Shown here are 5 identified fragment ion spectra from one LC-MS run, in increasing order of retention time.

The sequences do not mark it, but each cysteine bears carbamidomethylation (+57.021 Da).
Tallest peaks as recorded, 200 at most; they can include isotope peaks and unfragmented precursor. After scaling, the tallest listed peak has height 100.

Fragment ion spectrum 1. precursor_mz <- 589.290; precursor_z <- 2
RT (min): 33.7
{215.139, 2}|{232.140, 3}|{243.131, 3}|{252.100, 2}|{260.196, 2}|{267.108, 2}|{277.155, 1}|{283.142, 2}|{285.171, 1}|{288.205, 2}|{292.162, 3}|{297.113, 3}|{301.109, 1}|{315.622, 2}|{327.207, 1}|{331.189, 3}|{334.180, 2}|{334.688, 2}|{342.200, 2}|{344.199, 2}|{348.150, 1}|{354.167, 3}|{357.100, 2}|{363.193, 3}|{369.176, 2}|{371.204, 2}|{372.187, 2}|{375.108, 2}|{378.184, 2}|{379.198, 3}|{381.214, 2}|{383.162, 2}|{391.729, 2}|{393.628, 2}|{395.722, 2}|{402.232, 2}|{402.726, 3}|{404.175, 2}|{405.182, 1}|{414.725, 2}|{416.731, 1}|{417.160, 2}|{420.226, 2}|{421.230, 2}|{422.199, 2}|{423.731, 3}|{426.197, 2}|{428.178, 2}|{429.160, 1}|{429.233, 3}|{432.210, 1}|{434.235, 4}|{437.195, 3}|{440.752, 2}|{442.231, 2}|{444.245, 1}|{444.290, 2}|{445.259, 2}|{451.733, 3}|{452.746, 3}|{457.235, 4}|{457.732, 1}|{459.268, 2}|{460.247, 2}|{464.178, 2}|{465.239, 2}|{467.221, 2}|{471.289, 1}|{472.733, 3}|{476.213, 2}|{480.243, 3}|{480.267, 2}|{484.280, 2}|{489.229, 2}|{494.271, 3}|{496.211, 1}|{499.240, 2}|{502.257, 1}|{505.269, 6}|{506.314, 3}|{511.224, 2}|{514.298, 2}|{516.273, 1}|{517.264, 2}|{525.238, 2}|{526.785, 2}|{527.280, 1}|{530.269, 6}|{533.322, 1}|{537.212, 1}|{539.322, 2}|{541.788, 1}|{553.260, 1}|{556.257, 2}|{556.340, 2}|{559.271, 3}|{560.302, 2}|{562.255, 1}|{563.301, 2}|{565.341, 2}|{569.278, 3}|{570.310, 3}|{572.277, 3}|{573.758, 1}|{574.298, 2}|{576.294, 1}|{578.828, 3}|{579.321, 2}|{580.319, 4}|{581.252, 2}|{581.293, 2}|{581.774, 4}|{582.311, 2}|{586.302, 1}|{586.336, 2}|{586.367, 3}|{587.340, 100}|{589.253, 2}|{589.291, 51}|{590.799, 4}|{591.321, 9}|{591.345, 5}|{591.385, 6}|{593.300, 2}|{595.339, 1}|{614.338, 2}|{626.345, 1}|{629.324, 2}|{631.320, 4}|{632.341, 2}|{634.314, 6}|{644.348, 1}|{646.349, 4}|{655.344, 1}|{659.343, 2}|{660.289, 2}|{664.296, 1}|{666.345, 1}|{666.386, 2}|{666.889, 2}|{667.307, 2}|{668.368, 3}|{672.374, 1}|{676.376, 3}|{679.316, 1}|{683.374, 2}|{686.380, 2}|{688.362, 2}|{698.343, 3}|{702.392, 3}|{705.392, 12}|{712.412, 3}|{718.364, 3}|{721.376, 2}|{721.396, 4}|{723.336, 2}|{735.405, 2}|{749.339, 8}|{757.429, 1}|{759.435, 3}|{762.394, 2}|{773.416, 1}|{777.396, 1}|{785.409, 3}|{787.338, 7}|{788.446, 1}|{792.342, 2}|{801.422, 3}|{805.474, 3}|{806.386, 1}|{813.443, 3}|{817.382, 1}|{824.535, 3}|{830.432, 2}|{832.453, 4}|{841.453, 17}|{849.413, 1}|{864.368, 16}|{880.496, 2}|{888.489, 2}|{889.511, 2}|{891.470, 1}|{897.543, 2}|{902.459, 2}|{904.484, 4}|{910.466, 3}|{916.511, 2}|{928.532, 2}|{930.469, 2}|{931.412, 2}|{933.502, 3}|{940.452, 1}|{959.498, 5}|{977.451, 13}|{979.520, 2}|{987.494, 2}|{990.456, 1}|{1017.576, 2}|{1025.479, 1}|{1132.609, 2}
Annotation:
589.291	parent 2+
864.368	y8
977.451	y9
749.339	y7
505.269	y5
634.314	y6
434.235	y4
429.233	b4
363.193	y3
489.229	y9 2+
Putative IDs:
1. SLLDDEAASTR (confidence 0.90)

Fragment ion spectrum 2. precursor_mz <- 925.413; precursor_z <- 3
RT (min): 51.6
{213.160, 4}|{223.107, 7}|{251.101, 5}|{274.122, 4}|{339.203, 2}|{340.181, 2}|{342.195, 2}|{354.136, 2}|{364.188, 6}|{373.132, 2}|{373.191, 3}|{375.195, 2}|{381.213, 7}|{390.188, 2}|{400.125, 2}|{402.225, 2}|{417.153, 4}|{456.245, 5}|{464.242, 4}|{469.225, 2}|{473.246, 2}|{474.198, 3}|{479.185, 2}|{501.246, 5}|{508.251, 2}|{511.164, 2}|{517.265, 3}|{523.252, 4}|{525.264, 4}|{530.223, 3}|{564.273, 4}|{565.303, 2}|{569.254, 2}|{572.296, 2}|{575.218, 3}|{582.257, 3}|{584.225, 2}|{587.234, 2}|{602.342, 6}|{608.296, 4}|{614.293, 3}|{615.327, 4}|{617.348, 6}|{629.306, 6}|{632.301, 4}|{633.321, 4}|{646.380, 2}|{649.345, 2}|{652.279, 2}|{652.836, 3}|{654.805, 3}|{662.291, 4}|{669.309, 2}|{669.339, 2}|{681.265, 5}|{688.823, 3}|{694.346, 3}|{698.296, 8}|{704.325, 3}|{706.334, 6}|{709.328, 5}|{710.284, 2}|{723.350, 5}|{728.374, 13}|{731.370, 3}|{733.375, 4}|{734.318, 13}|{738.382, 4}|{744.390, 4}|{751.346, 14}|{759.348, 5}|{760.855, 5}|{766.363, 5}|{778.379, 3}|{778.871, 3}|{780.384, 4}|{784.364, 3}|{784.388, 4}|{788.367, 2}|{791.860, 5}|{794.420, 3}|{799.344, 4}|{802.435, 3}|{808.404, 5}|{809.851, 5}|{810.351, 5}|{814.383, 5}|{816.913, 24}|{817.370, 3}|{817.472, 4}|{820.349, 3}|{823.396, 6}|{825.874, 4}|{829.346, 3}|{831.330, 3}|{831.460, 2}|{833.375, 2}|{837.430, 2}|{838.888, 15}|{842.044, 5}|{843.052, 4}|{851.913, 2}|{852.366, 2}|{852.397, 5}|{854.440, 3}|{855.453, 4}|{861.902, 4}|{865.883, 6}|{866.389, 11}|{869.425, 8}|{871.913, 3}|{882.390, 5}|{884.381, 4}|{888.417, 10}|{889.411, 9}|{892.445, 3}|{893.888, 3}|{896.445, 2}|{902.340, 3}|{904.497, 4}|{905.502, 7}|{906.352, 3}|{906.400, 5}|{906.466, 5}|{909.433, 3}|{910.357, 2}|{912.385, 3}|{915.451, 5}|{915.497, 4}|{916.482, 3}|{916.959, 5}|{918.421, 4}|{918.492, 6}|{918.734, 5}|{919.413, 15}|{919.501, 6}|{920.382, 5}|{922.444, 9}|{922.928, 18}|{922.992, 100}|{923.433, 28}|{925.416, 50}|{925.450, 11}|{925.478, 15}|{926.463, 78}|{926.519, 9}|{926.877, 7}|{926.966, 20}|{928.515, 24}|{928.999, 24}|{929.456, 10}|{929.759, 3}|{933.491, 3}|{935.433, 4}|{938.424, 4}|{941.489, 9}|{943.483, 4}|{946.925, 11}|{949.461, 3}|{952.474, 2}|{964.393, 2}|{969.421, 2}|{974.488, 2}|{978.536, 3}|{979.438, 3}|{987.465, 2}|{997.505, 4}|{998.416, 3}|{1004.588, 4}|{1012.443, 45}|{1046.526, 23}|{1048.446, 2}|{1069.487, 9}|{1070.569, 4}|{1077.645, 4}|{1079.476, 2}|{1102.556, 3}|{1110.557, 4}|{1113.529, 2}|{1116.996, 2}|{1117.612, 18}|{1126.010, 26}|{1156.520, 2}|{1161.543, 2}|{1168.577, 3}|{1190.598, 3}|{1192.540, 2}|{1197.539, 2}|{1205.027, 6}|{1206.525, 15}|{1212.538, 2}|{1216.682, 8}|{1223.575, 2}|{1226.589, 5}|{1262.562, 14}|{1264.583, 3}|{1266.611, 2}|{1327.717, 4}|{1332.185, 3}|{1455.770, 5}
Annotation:
925.416	parent 3+
1012.443	y18 2+
1126.010	y20 2+
919.413	parent-H2O 3+
838.888	y15 2+
751.346	b6
1262.562	y22 2+
734.318	b6-NH3
946.925	y17 2+
866.389	b15-H2O 2+
223.107	a2
364.188	b3
823.396	y7
723.350	a6
501.246	internal LCNI
882.390	b7
842.044	y22 3+
251.101	b2
938.424	y8
694.346	y6
1116.996	y20-H2O 2+
Putative IDs:
1. SYLCNIMDTPGHVNFSDEM(+15.99)TASLR (confidence 0.90)

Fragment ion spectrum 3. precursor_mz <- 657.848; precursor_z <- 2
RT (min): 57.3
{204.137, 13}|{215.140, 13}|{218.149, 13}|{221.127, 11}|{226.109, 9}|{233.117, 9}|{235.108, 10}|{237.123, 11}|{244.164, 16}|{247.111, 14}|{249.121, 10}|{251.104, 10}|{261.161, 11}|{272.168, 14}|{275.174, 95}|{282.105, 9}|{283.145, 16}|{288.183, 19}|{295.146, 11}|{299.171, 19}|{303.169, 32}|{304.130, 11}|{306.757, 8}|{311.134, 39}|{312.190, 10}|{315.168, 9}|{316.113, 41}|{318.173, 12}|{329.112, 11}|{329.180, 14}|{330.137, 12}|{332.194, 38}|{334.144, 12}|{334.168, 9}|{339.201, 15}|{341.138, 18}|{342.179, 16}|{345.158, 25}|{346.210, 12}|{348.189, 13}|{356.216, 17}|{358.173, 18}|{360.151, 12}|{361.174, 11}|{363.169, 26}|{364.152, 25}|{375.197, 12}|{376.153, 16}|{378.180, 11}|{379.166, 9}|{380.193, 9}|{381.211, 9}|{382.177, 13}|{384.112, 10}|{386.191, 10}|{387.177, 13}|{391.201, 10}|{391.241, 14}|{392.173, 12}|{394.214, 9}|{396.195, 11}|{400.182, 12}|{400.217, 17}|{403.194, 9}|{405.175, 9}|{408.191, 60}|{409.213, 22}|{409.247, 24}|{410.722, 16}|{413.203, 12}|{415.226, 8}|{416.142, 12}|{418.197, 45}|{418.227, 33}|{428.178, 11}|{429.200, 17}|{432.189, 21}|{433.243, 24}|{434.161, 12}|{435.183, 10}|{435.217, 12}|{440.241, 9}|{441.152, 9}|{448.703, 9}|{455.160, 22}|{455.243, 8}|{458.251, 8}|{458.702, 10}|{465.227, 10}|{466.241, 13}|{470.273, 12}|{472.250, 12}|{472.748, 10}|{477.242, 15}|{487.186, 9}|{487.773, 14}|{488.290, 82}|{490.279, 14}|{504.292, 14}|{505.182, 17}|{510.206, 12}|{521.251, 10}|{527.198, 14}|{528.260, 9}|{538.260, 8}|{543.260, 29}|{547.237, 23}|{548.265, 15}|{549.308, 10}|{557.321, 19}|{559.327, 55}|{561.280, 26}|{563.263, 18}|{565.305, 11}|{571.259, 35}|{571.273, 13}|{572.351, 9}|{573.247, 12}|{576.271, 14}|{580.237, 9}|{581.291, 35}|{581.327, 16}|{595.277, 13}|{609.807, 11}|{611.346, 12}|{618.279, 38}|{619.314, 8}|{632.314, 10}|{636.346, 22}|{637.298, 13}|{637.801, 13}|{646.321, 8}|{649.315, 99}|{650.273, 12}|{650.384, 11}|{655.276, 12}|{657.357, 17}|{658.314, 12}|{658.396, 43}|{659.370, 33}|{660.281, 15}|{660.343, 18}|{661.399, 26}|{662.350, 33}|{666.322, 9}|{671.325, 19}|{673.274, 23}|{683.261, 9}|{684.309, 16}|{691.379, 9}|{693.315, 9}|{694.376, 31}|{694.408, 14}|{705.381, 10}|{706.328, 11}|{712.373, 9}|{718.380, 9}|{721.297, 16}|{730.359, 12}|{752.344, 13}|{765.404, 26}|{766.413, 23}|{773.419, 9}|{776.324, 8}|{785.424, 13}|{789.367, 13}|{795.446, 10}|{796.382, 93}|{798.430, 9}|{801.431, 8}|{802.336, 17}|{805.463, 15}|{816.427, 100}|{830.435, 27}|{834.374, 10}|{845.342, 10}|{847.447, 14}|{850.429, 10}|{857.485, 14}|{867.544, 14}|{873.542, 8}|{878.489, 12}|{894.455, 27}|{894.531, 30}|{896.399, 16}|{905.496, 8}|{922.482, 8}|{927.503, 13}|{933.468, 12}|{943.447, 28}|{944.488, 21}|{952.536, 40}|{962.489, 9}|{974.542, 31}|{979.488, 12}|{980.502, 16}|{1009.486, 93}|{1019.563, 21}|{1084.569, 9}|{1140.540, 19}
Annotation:
488.290	y4
559.327	y5
952.536	y8
363.169	b3
345.158	b3-H2O
805.463	y7
391.241	y3
235.108	b2
Putative IDs:
1. FSQFFVAPLMK (confidence 0.90)

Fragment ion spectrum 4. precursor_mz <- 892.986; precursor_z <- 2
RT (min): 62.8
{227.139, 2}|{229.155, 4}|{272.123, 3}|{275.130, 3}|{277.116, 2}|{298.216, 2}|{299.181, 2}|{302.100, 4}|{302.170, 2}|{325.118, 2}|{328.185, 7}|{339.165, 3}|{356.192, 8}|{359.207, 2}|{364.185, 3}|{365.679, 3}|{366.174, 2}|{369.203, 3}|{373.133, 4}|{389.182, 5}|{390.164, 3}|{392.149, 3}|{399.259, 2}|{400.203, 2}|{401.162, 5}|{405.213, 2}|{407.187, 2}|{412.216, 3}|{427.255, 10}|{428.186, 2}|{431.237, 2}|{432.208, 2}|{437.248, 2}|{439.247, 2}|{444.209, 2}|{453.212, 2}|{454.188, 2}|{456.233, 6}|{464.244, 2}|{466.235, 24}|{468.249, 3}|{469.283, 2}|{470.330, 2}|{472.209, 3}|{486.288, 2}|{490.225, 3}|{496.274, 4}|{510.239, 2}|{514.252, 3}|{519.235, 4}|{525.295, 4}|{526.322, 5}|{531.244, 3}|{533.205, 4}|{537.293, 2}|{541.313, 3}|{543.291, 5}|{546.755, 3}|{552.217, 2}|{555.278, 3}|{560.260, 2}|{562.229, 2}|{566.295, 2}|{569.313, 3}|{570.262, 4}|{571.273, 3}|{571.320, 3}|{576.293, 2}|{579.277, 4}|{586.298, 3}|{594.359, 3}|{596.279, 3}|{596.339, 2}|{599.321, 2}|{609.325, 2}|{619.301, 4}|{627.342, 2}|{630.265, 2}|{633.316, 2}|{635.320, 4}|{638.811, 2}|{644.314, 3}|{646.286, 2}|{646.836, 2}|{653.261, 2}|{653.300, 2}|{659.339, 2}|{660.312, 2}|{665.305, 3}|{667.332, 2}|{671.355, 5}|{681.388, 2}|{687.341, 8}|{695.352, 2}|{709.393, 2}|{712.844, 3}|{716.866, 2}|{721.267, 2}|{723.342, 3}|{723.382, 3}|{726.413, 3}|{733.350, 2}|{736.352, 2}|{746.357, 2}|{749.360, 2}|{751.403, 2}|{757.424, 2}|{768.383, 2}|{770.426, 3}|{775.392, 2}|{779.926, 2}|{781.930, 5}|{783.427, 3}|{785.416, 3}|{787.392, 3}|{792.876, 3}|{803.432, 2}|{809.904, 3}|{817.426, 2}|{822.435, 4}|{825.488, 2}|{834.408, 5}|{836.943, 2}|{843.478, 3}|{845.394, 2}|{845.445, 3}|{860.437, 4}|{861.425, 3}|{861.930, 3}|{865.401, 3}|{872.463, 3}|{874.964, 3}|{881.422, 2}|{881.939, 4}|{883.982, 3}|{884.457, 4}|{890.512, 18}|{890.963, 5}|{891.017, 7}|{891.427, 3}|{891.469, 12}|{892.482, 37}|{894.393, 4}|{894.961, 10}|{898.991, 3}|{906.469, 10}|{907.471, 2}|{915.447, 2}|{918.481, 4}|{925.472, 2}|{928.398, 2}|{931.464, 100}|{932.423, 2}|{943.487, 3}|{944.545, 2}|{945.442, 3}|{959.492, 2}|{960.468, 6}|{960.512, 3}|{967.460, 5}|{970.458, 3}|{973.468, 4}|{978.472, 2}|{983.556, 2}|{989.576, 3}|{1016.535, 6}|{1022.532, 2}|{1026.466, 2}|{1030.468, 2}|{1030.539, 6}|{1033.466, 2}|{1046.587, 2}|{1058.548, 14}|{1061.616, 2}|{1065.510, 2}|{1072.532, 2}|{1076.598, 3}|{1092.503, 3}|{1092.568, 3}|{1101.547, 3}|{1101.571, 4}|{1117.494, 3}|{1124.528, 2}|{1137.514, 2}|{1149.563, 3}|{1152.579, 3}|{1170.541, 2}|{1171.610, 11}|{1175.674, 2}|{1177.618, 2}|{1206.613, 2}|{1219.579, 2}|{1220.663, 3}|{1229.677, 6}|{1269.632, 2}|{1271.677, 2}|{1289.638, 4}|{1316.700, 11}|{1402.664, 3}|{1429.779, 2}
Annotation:
1316.700	y12
356.192	b3
456.233	y4
1229.677	y11
884.457	parent-NH3 2+
883.982	parent-H2O 2+
726.413	b7
369.203	y3
770.426	y14-H2O 2+
339.165	b3-NH3
569.313	y5
960.512	y8
627.342	b6
469.283	b4
1429.779	y13
825.488	b8
709.393	b7-NH3
Putative IDs:
1. INQISAVVEYVLSGHR (confidence 0.90)

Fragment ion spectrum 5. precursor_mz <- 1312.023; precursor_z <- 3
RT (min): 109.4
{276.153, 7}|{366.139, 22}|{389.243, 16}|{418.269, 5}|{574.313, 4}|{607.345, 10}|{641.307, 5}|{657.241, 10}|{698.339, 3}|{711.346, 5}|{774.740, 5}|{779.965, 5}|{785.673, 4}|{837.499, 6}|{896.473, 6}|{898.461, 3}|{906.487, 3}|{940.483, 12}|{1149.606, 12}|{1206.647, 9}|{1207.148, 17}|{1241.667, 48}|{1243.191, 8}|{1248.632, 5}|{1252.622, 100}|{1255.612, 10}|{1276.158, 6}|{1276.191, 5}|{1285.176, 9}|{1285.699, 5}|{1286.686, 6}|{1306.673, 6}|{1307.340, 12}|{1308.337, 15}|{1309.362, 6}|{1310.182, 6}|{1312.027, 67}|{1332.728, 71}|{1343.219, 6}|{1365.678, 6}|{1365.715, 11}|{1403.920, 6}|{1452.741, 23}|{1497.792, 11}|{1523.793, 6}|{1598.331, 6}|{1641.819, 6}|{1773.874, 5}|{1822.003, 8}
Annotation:
1252.622	y10
1332.728	b13-NH3
1312.027	parent 3+
1452.741	y12
389.243	y3
1365.715	y11
607.345	y5
276.153	y2
1523.793	y13
641.307	b6
698.339	b7
898.461	y7
Putative IDs:
1. LPDSDIGQIPTVIFGTVSGMIGVIASLPQEQYAFLEK (confidence 0.90)

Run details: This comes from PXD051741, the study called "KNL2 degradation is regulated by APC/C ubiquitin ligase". The origin of the sample is Arabidopsis thaliana. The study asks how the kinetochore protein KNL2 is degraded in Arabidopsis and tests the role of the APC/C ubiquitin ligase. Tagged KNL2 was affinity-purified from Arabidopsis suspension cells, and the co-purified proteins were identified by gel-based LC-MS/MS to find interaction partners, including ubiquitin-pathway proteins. Conditions of this sample: extract: IgG bead affinity purification, in-gel tryptic digest. The peptides come from proteins digested with trypsin. The spectra were recorded on maXis.